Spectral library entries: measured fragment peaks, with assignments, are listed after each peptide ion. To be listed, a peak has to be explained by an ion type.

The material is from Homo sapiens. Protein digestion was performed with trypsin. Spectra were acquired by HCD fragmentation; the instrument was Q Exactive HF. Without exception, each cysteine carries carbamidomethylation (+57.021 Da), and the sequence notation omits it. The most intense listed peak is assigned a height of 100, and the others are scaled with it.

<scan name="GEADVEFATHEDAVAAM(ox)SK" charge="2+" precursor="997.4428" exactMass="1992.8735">
<mz_values>129.103 147.114 159.078 187.073 234.146 258.111 286.143 317.184 373.138 381.184 388.222 415.185 444.214 452.221 454.196 459.261 472.205 523.257 601.251 622.324 629.364 693.367 697.323 744.391 748.318 761.850 808.394 811.386 873.433 920.412 937.437 965.450 1039.449 1074.496 1111.541 1175.536 1186.523 1246.581 1301.531 1372.583 1393.656 1458.699 1471.642 1522.709 1542.683 1613.723</mz_values>
<intensity_values>16 26 28 87 77 36 16 37 97 50 36 22 35 60 15 44 42 85 32 22 19 30 34 15 17 26 28 20 34 16 36 100 14 58 41 57 26 59 29 45 40 33 57 22 32 31</intensity_values>
<assignment>"y1-H2O" "y1" "a2" "b2" "y2" "b3" "int ADV" "y3-CH4SO" "b4" "y3" "y4-CH4SO" "int EADV" "a5" "y4" "b5-H2O" "y5-CH4SO" "b5" "y5" "b6" "y6" "y7-CH4SO" "y7" "y13++" "y8-CH4SO" "b7" "y14++" "y8" "y15++" "y9-CH4SO" "b9" "y9" "p-CH4SO++" "b10-H2O" "y10" "y11-CH4SO" "y11" "b11" "y12" "b12" "b13" "y13" "y14-CH4SO" "b14" "y14" "b15" "b16"</assignment>
</scan>
Conf.: 99%

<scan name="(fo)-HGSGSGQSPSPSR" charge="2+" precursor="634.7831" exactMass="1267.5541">
<mz_values>110.072 166.062 175.120 195.091 223.086 292.105 310.116 342.177 349.124 359.208 543.289 625.780 630.329 815.400 902.436 959.456 1046.492 1103.521</mz_values>
<intensity_values>57 65 30 13 39 18 22 10 16 14 30 100 30 30 22 38 33 39</intensity_values>
<assignment>"imm H" "b1" "y1" "a2" "b2" "b3-H2O" "b3" "y3-NH3" "b4-H2O" "y3" "y5" "p-H2O++" "y6" "y8" "y9" "y10" "y11" "y12"</assignment>
</scan>
Conf.: 90%